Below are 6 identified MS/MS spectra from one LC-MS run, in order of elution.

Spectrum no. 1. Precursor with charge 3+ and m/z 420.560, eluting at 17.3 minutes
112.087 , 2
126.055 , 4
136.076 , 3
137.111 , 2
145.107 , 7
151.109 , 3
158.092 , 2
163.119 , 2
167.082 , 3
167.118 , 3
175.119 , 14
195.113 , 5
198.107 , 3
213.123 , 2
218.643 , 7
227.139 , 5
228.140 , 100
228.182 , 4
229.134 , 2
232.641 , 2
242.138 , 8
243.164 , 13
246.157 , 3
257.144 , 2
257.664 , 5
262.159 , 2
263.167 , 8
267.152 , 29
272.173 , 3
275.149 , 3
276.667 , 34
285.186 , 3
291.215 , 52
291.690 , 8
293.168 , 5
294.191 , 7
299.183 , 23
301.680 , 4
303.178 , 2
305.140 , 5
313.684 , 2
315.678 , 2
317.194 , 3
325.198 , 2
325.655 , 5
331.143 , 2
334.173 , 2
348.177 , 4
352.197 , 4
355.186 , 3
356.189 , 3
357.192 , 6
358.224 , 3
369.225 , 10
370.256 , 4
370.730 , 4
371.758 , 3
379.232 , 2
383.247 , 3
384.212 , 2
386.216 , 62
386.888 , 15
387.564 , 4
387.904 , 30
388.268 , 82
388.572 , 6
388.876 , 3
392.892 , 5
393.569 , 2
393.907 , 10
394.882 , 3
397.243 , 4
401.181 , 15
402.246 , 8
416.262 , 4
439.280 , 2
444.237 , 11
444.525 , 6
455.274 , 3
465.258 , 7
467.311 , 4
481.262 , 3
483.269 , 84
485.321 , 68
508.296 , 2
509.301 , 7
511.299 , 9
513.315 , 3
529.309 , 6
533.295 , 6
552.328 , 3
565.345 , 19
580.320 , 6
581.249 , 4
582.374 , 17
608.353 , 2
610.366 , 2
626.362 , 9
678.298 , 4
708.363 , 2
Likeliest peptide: [+144.1021]-TAS[+79.9663]PPPPPK[+144.1021]
Est. probability: 98%
Mods: an iTRAQ 4-plex tag on the N-terminus, phosphorylation on S3 and an iTRAQ 4-plex tag on K9
Chemical formula: C49[13C]6H91N12[15N]2O17P
Calculated mass: 1258.6566 Da
Protein: Serine/arginine repetitive matrix protein 1 (SRRM1, Q8IYB3)
Protein positions: 614-622
Neutral mass: 1258.658 Da
Residues whose order the peaks leave open: S3-P4
Fragment assignments: 291.215 y1, 388.268 y2, 485.321 y3, 243.164 y3++, 582.374 y4, 291.690 y4++, 246.157 b1, 317.194 b2, 581.249 b4, 678.298 b5, 370.256 y2-H2O, 467.311 y3-H2O, 565.345 y4-NH3, 299.183 b2-H2O, 386.216 b3-H3PO4, 483.269 b4-H3PO4, 580.320 b5-H3PO4, 387.904 p-H3PO4+++, 167.118 PP-CO internal, 195.113 PP internal, 145.107 cleaved tag

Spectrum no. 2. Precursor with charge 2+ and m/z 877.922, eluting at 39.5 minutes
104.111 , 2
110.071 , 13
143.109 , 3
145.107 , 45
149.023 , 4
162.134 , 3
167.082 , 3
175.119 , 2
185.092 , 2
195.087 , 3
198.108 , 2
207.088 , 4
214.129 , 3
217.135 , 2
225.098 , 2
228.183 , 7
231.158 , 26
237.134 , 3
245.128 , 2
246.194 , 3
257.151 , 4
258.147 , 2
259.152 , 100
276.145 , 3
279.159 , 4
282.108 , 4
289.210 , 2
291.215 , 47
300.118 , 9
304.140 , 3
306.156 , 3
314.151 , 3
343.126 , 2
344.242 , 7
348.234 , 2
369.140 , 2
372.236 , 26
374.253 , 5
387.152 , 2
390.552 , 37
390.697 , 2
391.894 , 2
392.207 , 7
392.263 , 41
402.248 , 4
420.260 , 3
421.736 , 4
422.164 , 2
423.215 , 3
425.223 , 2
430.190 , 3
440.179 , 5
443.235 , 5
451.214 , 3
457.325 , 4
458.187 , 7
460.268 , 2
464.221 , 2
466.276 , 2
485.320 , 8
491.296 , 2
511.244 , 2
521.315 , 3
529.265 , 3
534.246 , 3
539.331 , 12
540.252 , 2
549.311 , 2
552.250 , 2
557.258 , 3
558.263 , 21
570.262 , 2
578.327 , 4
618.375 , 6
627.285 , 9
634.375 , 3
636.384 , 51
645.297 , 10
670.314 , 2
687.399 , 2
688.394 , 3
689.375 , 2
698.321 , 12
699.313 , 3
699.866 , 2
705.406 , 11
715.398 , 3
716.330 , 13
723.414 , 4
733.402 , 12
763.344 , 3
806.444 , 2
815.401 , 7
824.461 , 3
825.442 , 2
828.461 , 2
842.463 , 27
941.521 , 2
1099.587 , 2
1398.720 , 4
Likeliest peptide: [+144.1021]-NPSDSAVHS[+79.9663]PFTK[+144.1021]
Est. probability: 99%
Mods: an iTRAQ 4-plex tag on the N-terminus, phosphorylation on S9 and an iTRAQ 4-plex tag on K13
Chemical formula: C68[13C]6H116N19[15N]2O26P
Calculated mass: 1753.8280 Da
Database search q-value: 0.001
Protein: Ubiquitin-associated protein 2-like (UBAP2L, Q14157)
Protein positions: 408-420
Neutral mass: 1753.829 Da
Residues whose order the peaks leave open: P2-S3, H8-S9
Fragment assignments: 291.215 y1, 392.263 y2, 539.331 y3, 636.384 y4, 259.152 b1, 443.235 b3, 558.263 b4, 645.297 b5, 716.330 b6, 815.401 b7, 374.253 y2-H2O, 521.315 y3-H2O, 618.375 y4-H2O, 705.406 y5-H3PO4, 842.463 y6-H3PO4, 421.736 y6-H3PO4++, 1398.720 y12-H3PO4, 699.866 y12-H3PO4++, 425.223 b3-H2O, 540.252 b4-H2O, 627.285 b5-H2O, 698.321 b6-H2O, 699.313 b6-NH3, 511.244 b9-H3PO4++, 231.158 a1, 167.082 PS-H2O internal, 185.092 PS internal, 217.135 PF-CO internal, 237.134 VH internal, 245.128 PF internal, 258.147 SAV internal, 282.108 PSD-H2O internal, 300.118 PSD internal, 387.152 PSDS internal, 458.187 PSDSA internal, 557.258 PSDSAV internal, 110.071 H immonium, 145.107 cleaved tag

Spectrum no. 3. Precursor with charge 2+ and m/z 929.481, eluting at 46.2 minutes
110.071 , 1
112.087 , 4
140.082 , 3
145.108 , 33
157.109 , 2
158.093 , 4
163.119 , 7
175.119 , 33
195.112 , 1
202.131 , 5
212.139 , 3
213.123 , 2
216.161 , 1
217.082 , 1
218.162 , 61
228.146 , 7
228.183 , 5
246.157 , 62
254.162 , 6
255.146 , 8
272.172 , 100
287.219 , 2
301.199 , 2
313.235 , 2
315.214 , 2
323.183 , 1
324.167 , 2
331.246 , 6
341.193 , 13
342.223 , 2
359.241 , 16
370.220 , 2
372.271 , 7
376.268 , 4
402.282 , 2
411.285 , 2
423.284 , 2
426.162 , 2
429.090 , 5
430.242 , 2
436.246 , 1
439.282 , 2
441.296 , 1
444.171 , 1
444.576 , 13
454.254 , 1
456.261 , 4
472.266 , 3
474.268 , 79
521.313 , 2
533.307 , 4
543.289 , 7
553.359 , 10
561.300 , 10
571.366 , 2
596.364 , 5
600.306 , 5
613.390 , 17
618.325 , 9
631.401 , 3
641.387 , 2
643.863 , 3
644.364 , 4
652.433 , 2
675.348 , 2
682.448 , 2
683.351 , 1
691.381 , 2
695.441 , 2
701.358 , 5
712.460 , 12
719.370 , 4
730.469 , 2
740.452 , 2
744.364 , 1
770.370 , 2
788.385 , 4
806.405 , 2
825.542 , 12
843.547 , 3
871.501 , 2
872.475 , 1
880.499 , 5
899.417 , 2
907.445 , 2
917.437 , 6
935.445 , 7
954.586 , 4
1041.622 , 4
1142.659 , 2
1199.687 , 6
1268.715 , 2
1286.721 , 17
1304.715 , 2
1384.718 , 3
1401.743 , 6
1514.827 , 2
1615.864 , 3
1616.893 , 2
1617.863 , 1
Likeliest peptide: [+144.1021]-TLDSGTSEIVK[+144.1021]S[+79.9663]PR
Est. probability: 99%
Mods: an iTRAQ 4-plex tag on the N-terminus, an iTRAQ 4-plex tag on K11 and phosphorylation on S12
Chemical formula: C70[13C]6H133N20[15N]2O29P
Calculated mass: 1856.9488 Da
Protein: ESF1 homolog (ESF1, Q9H501)
Protein positions: 187-200
Neutral mass: 1856.947 Da
Residues whose order the peaks leave open: I9-S12
Fragment assignments: 175.119 y1, 272.172 y2, 246.157 b1, 359.241 b2, 474.268 b3, 561.300 b4, 618.325 b5, 719.370 b6, 806.405 b7, 935.445 b8, 157.109 y1-H2O, 158.093 y1-NH3, 254.162 y2-H2O, 255.146 y2-NH3, 341.193 y3-H3PO4, 613.390 y4-H3PO4, 712.460 y5-H3PO4, 825.542 y6-H3PO4, 954.586 y7-H3PO4, 1041.622 y8-H3PO4, 521.313 y8-H3PO4++, 1142.659 y9-H3PO4, 1199.687 y10-H3PO4, 1286.721 y11-H3PO4, 643.863 y11-H3PO4++, 1514.827 y13-H3PO4, 456.261 b3-H2O, 543.289 b4-H2O, 600.306 b5-H2O, 701.358 b6-H2O, 788.385 b7-H2O, 917.437 b8-H2O, 218.162 a1, 331.246 a2, 533.307 a4, 691.381 a6, 907.445 a8, 880.499 p-H3PO4++, 217.082 SE internal, 372.271 VK[+144.1021] internal, 112.087 R-NH3 immonium, 145.108 cleaved tag, 644.364 y11-H3PO4++ isotope

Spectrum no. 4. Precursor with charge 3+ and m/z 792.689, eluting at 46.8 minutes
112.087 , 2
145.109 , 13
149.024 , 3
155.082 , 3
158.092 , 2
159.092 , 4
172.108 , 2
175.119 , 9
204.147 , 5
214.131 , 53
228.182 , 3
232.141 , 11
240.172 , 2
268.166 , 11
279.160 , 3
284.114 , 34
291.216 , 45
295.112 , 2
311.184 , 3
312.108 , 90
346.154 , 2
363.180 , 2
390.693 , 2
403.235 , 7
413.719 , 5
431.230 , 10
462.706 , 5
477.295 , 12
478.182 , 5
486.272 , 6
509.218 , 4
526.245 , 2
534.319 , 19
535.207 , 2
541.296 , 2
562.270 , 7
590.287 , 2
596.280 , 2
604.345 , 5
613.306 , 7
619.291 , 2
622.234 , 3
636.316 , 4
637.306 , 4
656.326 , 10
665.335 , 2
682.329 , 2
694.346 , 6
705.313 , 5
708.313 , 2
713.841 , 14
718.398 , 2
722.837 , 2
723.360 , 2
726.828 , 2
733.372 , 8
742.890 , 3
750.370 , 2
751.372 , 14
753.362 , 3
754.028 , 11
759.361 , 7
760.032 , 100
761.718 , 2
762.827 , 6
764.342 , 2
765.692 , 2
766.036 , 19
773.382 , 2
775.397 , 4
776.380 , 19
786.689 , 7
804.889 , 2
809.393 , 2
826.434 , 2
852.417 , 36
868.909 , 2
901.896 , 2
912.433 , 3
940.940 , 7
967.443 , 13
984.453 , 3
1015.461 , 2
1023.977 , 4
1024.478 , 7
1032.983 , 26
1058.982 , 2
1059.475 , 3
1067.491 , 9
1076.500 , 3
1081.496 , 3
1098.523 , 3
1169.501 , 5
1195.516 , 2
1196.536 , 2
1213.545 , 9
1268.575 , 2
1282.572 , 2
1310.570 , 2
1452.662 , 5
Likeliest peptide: [+144.1021]-S[+79.9663]PSGSQRPSVSDDTGC[+57.0215]GWK[+144.1021]
Est. probability: 99%
Mods: an iTRAQ 4-plex tag on the N-terminus, phosphorylation on S1, carbamidomethylation on C16 and an iTRAQ 4-plex tag on K19
Chemical formula: C89[13C]6H151N28[15N]2O37PS
Calculated mass: 2375.0457 Da
Protein: Integrin beta-4 (ITGB4, P16144)
Protein positions: 1356-1374
Neutral mass: 2375.045 Da
Residues whose order the peaks leave open: P8-S9, S11-D12
Fragment assignments: 291.216 y1, 477.295 y2, 534.319 y3, 694.346 y4, 751.372 y5, 852.417 y6, 967.443 y7, 1169.501 y9, 1268.575 y10, 1452.662 y12, 726.828 y12++, 804.889 y13++, 868.909 y14++, 912.433 y15++, 940.940 y16++, 984.453 y17++, 1032.983 y18++, 312.108 b1, 462.706 b7++, 705.313 b12++, 762.827 b13++, 1023.977 y18-H2O++, 1024.478 y18-NH3++, 311.184 b2-H3PO4, 478.182 b3-H2O, 535.207 b4-H2O, 622.234 b5-H2O, 826.434 b7-H3PO4, 413.719 b7-H3PO4++, 656.326 b12-H3PO4++, 713.841 b13-H3PO4++, 284.114 a1, 760.032 p-H3PO4+++, 786.689 p-H2O+++, 613.306 PSGSQR internal, 112.087 R-NH3 immonium, 159.092 W immonium, 145.109 cleaved tag

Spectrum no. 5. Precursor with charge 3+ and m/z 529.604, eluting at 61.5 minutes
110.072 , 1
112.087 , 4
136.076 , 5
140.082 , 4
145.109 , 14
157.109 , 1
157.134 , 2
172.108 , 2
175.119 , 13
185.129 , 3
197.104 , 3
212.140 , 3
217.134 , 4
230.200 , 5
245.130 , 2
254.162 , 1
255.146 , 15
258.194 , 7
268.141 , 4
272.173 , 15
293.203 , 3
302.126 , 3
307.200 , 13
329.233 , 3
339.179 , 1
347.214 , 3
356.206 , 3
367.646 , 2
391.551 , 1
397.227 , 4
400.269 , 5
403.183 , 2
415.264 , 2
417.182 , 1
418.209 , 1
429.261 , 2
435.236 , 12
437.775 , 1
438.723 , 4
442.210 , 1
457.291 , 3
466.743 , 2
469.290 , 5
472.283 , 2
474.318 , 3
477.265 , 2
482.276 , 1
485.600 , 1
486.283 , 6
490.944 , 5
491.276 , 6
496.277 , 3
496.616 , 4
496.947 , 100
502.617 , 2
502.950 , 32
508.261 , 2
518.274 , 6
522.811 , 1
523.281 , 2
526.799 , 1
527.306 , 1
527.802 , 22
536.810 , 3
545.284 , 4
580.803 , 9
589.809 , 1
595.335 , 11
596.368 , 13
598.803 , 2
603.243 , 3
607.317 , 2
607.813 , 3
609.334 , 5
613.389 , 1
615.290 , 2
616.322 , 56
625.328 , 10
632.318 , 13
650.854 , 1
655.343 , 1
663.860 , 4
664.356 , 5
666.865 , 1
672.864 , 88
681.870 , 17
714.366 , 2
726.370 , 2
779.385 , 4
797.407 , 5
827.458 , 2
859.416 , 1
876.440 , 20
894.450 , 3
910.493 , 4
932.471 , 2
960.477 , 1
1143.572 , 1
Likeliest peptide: [+144.1021]-LAAGRPFNT[+79.9663]YPR
Est. probability: 99%
Mods: an iTRAQ 4-plex tag on the N-terminus and phosphorylation on T9
Chemical formula: C66[13C]3H108N20[15N]O20P
Calculated mass: 1585.7888 Da
Protein: Serine/threonine-protein kinase PAK 4 (PAK4, O96013)
Protein positions: 199-210
Neutral mass: 1585.790 Da
Residues whose order the peaks leave open: P6-F7
Fragment assignments: 175.119 y1, 272.173 y2, 435.236 y3, 258.194 b1, 329.233 b2, 400.269 b3, 457.291 b4, 613.389 b5, 307.200 b5++, 429.261 b7++, 486.283 b8++, 157.109 y1-H2O, 254.162 y2-H2O, 255.146 y2-NH3, 418.209 y3-NH3, 518.274 y4-H3PO4, 632.318 y5-H3PO4, 779.385 y6-H3PO4, 876.440 y7-H3PO4, 438.723 y7-H3PO4++, 545.284 y9-H3PO4++, 580.803 y10-H3PO4++, 616.322 y11-H3PO4++, 596.368 b5-NH3, 347.214 b6-NH3++, 527.802 b9-H3PO4++, 609.334 b10-H3PO4++, 230.200 a1, 496.947 p-H3PO4+++, 217.134 PF-CO internal, 245.130 PF internal, 356.206 AAGR internal, 112.087 R-NH3 immonium, 136.076 Y immonium, 145.109 cleaved tag

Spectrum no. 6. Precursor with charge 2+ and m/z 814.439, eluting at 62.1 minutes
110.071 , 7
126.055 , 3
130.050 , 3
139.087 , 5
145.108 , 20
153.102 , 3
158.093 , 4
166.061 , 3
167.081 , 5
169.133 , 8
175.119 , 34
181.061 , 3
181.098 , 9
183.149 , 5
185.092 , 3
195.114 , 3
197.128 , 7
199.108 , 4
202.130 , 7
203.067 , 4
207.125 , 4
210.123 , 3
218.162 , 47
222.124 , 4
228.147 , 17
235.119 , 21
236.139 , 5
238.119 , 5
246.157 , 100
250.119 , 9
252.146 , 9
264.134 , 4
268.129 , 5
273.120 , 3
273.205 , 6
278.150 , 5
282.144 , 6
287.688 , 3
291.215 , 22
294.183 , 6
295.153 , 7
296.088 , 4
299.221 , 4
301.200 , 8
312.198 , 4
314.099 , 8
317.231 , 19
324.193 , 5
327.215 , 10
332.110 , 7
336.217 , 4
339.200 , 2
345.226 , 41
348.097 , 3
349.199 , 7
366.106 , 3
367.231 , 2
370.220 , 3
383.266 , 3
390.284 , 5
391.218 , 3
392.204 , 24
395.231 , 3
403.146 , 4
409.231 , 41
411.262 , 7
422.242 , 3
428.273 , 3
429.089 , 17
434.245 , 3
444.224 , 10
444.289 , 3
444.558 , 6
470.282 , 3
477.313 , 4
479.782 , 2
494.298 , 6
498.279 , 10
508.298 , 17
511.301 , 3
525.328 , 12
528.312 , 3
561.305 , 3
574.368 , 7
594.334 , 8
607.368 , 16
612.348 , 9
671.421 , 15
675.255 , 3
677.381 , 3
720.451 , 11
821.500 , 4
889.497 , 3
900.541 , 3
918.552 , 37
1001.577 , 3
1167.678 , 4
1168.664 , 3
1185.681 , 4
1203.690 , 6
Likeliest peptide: [+144.1021]-TVPST[+79.9663]PTLVVPHR
Est. probability: 85%
Alternatives: [+144.1021]-TVPS[+79.9663]TPTLVVPHR (prob. 10%)
Mods: an iTRAQ 4-plex tag on the N-terminus and phosphorylation on T5
Chemical formula: C67[13C]3H119N19[15N]O22P
Calculated mass: 1626.8616 Da
Protein: Nucleoprotein TPR (TPR, P12270)
Protein positions: 2133-2145
Neutral mass: 1626.863 Da
Residues whose order the peaks leave open: P3-T5, P11-H12
Fragment assignments (top candidate): 175.119 y1, 409.231 y3, 508.298 y4, 607.368 y5, 720.451 y6, 821.500 y7, 918.552 y8, 246.157 b1, 345.226 b2, 158.093 y1-NH3, 295.153 y2-NH3, 391.218 y3-H2O, 392.204 y3-NH3, 900.541 y8-H2O, 1185.681 y11-H3PO4, 327.215 b2-H2O, 511.301 b4-H2O, 612.348 b5-H3PO4, 218.162 a1, 317.231 a2, 167.081 PS-H2O internal, 169.133 VP-CO internal, 181.098 PT-H2O internal, 185.092 PS internal, 197.128 VP internal, 199.108 PT internal, 207.125 PH-CO internal, 235.119 PH internal, 294.183 PTL-H2O internal, 312.198 PTL internal, 348.097 PST[+79.9663]-H2O internal, 366.106 PST[+79.9663] internal, 411.262 PTLV internal, 110.071 H immonium, 145.108 cleaved tag

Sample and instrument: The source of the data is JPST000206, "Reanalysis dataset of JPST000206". Biological source: Homo sapiens. The sample: strain: HCT116; material: cells; extract: IMAC phosphopeptide enrichment; itraq mix: metastatic clone (116, 117) and non-metastatic parent clone (114, 115). Protease for the digest: trypsin. The spectra were recorded on LTQ Orbitrap Velos.